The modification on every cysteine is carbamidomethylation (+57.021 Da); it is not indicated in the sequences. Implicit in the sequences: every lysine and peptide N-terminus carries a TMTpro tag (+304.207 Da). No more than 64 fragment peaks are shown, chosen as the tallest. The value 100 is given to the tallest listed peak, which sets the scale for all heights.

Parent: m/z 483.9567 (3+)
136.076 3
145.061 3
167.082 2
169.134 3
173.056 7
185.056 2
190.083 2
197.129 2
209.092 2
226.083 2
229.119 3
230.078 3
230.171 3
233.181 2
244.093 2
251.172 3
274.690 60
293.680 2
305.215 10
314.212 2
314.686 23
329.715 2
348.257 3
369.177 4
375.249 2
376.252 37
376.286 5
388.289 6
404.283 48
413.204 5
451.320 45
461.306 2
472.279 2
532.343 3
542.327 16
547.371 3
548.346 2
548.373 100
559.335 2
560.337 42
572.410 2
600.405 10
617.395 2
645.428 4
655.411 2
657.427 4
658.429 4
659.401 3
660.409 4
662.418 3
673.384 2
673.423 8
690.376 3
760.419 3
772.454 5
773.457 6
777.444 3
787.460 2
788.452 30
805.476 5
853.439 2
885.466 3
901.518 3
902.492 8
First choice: APSIDNPK [secure]
PTMs: only the fixed ones
Molecular formula: C52[13C]14H110N12[15N]4O19
Monoisotopic mass: 1448.8484 Da
Precursor mass error: -0.1 ppm
Intensity explained: 66%
Bond coverage: 6 of 7
Taxon: Mus musculus
Neutral mass: 1448.848 Da
Residues whose order the peaks leave open: P2-S3
Annotation: 451.32 -> y1, 548.37 -> y2, 274.69 -> y2++, 662.42 -> y3, 777.44 -> y4, 376.25 -> b1, 560.34 -> b3, 673.42 -> b4, 788.45 -> b5, 902.49 -> b6, 760.42 -> y4-NH3, 542.33 -> b3-H2O, 655.41 -> b4-H2O, 885.47 -> b6-NH3, 348.26 -> a1, 532.34 -> a3, 645.43 -> a4, 229.12 -> ID internal, 230.08 -> DN internal, 413.20 -> PSID internal, 305.22 -> whole tag

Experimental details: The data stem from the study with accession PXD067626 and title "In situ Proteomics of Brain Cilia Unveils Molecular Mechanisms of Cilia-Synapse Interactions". Derived from Mus musculus. Streptavidin bead enrichment of biotinylated proteins, on-bead trypsin digestion, TMTpro labelling, pooling, high-pH reversed-phase fractionation (6 or 12 fractions); nanoLC on Accucore C18 with FAIMS on Orbitrap Exploris 480 or Ascend, HCD MS2. Recorded for this sample: extract: streptavidin-enriched biotinylated proteins; fraction: fraction 5. The protease here was trypsin. Fragmentation technique: HCD.